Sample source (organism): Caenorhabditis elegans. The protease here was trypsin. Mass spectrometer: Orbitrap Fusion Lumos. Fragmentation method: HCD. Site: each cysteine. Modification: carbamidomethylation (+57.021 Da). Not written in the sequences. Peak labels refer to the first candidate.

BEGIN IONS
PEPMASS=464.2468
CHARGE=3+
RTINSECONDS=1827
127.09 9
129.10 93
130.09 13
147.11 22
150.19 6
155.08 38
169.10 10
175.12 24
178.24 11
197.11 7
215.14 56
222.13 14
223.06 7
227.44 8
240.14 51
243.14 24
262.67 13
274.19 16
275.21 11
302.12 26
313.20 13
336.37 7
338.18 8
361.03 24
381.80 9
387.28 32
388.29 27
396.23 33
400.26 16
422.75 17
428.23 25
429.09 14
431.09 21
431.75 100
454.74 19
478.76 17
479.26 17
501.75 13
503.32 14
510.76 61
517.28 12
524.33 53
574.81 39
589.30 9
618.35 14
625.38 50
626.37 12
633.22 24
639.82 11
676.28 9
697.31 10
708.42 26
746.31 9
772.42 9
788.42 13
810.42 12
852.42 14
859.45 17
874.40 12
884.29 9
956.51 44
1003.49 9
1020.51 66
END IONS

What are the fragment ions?
129.10 = y1-H2O; 1020.51 = y9; 510.76 = y9++; 215.14 = a2; 956.51 = y9-CH4SO; 574.81 = y10++; 388.29 = y3; 243.14 = b2; 633.22 = int(PASM(+15.99)DD); 147.11 = y1; 479.26 = y9-CH4SO++ isotope; 859.45 = y8-CH4SO; 478.76 = y9-CH4SO++; 852.42 = y7; 503.32 = y4; 618.35 = y5; 501.75 = y9-H2O++; 130.09 = y1-NH3; 275.21 = y2; 1003.49 = y9-NH3

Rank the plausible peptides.
1. LEKPASM(+15.99)DDIKK [99%]

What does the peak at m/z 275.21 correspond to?
Ion y2 is the peak at m/z 275.21: the last 2 residues (KK), charge 1+.